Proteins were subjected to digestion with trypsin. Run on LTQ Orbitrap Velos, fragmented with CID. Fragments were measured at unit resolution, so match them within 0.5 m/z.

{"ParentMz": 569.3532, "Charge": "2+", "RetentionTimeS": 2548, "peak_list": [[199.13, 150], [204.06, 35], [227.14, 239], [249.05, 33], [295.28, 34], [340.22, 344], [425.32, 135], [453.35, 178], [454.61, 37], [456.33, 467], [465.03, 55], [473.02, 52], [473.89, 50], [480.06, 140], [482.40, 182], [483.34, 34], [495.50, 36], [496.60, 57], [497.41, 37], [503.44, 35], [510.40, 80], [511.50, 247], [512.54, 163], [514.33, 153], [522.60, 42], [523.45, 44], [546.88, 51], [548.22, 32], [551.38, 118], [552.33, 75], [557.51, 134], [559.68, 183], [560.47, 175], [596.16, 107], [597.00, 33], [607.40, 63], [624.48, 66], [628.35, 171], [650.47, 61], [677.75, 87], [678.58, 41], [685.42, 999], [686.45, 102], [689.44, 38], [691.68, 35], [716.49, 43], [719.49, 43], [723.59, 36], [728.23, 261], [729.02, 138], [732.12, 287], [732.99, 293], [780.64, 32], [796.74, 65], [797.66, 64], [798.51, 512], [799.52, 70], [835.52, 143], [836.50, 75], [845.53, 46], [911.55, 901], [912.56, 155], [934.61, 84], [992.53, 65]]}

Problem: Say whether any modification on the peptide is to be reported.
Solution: No reportable modification.

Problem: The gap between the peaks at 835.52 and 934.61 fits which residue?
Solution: The match is valine (V): gap 99.09, residue mass 99.07.

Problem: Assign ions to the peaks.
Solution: 204.06 -> y2 | 514.33 -> y5 | 628.35 -> y6 | 685.42 -> y7 | 798.51 -> y8 | 911.55 -> y9 | 456.33 -> y9(2+) | 227.14 -> b2 | 340.22 -> b3 | 453.35 -> b4 | 510.40 -> b5 | 624.48 -> b6 | 835.52 -> b8 | 934.61 -> b9 | 607.40 -> b6-NH3 | 199.13 -> a2 | 425.32 -> a4 | 482.40 -> a5 | 686.45 -> y7+i | 799.52 -> y8+i | 836.50 -> b8+i | 912.56 -> y9+i

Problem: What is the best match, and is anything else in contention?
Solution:
  IILIGNPNVGK [near certain, 99%]

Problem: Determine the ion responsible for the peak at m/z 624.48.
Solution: The ion b6 gives the peak at m/z 624.48; it corresponds to the first 6 residues (IILIGN), charge 1+.

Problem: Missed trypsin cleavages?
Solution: No.

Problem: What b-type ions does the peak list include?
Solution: b2, b3, b4, b5, b6, b8 and b9.

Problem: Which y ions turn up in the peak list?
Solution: y2, y5, y6, y7, y8 and y9.